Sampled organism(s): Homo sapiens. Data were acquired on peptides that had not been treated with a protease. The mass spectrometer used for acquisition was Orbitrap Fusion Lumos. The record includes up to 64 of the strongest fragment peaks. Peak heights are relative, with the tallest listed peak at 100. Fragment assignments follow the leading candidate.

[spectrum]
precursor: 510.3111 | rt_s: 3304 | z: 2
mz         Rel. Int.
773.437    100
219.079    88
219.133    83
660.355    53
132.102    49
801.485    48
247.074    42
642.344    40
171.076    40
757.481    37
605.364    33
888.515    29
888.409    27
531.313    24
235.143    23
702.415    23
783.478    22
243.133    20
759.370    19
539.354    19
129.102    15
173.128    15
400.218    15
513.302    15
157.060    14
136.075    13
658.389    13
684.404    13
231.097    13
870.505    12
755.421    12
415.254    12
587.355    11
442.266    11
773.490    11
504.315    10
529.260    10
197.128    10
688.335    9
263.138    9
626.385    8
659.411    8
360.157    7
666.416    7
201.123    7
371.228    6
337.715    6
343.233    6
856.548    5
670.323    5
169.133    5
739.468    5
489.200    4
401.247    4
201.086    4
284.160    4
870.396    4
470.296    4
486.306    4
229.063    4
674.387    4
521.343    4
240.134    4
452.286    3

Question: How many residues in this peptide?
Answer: Number of residues: 9.

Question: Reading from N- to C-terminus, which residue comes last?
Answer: It is leucine or isoleucine (L/I).

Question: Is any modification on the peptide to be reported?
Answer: No.

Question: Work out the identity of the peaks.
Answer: y1 (132.102) | y2 (219.133) | y4 (415.254) | y7 (757.481) | y8 (856.548) | b2 (263.138) | b4 (504.315) | b5 (605.364) | b6 (702.415) | b7 (801.485) | b7^2 (401.247) | b8 (888.515) | y2-H2O (201.123) | y7-H2O (739.468) | b4-H2O (486.306) | b5-H2O (587.355) | b6-H2O (684.404) | b7-H2O (783.478) | b8-H2O (870.505) | a2 (235.143) | a7 (773.490) | internal-PVS (284.160) | internal-KLT (343.233) | Y immonium (136.075)

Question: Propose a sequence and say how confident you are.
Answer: YVKLTPVSL
Assignment confidence: confident
Other candidates: none in contention
Probable co-eluting peptide: DMLEKAAEL, charge 2, m/z 510.26; its peaks: b2 (247.074) | b3 (360.157) | b4 (489.200) | y5 (531.313) | y6 (660.355) | b6 (688.335) | b7 (759.370) | y7 (773.437) | b8 (888.409)